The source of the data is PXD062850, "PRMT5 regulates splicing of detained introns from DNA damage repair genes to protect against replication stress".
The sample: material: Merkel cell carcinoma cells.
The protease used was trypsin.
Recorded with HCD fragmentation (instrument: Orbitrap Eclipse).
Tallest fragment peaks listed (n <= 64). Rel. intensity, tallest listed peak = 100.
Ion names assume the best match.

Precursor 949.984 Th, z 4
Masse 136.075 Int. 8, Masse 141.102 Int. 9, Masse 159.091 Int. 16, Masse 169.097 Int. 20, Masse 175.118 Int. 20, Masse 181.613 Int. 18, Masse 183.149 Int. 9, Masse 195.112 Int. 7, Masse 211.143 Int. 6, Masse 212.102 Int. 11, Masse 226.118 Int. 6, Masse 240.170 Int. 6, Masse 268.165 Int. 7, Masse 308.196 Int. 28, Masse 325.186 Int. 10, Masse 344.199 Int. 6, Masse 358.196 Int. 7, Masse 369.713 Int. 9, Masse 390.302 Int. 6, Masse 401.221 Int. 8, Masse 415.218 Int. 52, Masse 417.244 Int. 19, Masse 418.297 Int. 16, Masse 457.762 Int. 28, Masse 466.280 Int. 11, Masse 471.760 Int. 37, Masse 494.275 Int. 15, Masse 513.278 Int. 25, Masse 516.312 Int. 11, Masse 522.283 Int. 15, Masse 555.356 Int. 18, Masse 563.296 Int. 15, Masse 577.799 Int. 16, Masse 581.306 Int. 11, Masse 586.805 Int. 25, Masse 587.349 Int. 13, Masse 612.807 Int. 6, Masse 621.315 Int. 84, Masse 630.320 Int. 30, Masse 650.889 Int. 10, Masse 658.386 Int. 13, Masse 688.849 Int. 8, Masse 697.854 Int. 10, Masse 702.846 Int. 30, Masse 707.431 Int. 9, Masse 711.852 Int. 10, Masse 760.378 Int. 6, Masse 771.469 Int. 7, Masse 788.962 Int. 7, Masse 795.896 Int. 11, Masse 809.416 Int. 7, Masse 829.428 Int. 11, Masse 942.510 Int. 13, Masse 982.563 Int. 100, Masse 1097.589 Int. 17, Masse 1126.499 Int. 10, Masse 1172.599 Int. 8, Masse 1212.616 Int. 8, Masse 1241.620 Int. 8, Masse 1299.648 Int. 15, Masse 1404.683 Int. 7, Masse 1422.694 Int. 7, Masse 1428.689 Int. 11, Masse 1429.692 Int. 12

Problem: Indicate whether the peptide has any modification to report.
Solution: Yes, report a TMTpro tag on the N-terminus and carbamidomethylation on C3.

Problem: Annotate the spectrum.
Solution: 175.118 [y1 +R]; 417.244 [y3 +LE]; 516.312 [y4 +V]; 587.349 [y5 +A]; 658.386 [y6 +A]; 771.469 [y7 +L]; 982.563 [y9 +PN]; 1097.589 [y10 +D]; 1212.616 [y11 +D]; 1299.648 [y12 +S]; 1428.689 [y13 +E]; 418.297 [b1 +[TMTpro]-I]; 555.356 [b2 +H]; 358.196 [b3^2 +C[Carbamidomethyl]]; 829.428 [b4 +N]; 415.218 [b4^2]; 942.510 [b5 +I]; 471.760 [b5^2]; 522.283 [b6^2 +T]; 1172.599 [b7 +E]; 586.805 [b7^2]; 630.320 [b8^2 +S]; 1422.694 [b9 +Y]; 711.852 [b9^2]; 760.378 [b10^2 +P]; 795.896 [b11^2 +A]; 513.278 [b6-18^2]; 577.799 [b7-18^2]; 1241.620 [b8-18]; 621.315 [b8-18^2]; 1404.683 [b9-18]; 702.846 [b9-18^2]; 390.302 [a1]; 141.102 [internal PA-28]; 169.097 [internal PA]; 183.149 [internal PI-28]; 195.112 [internal PP]; 211.143 [internal PI]; 212.102 [internal PN]; 268.165 [internal PAV]; 308.196 [internal PPI]; 325.186 [internal PNL]; 494.275 [internal PPIW]; 581.306 [internal PPIWS]; 136.075 [immonium Y]; 159.091 [immonium W]; 1429.692 [y13 isotope]

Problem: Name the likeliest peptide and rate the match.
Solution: {"[TMTpro]-IHC[Carbamidomethyl]NITESYPAVPPIWSVESDDPNLAAVLER": 0.99}

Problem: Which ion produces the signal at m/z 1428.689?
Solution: m/z 1428.689, ion y13, the last 13 residues (ESDDPNLAAVLER), charge 1+.

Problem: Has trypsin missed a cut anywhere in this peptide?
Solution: No site was missed.

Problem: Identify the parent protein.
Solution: Ubiquitin-conjugating enzyme E2 Q1 (UBE2Q1, Q7Z7E8), residues 104 to 134.